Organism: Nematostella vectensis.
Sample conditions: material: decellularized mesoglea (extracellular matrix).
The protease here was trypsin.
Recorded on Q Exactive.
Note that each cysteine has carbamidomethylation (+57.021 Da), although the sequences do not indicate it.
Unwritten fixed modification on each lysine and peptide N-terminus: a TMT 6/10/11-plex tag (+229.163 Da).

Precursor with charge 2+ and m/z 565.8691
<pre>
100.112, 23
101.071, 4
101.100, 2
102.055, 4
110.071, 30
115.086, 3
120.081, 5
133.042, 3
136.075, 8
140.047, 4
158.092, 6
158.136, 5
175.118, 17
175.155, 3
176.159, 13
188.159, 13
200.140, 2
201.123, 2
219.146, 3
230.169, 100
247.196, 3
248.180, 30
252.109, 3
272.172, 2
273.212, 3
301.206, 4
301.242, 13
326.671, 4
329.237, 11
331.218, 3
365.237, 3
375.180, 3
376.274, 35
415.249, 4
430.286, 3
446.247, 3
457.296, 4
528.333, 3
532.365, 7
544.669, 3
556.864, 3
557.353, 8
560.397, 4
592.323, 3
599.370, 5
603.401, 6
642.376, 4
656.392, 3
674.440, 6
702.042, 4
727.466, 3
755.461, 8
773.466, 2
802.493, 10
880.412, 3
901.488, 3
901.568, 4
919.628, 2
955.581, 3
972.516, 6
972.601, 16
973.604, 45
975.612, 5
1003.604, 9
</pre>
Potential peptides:
1. GQIAGVK (0.90)
Elemental formula: C45[13C]8H93N11[15N]2O13; Theoretical neutral mass: 1129.7225 Da; Precursor mass error: +1.0 ppm; Cleavages seen: 5 of 6; Protein: Small ribosomal subunit protein uS14 (NEMVEDRAFT_v1g178208, A7RI50); Protein positions: 110-116; Species: Nematostella vectensis
Ion assignments: y1 376.27 | y3 532.37 | y4 603.40 | b2 415.25 | b3 528.33 | b4 599.37 | b5 656.39 | b6 755.46 | a6 727.47 | p-H2O 2+ 556.86 | p-NH3 2+ 557.35 | imm. Q 101.07 | intact tag 230.17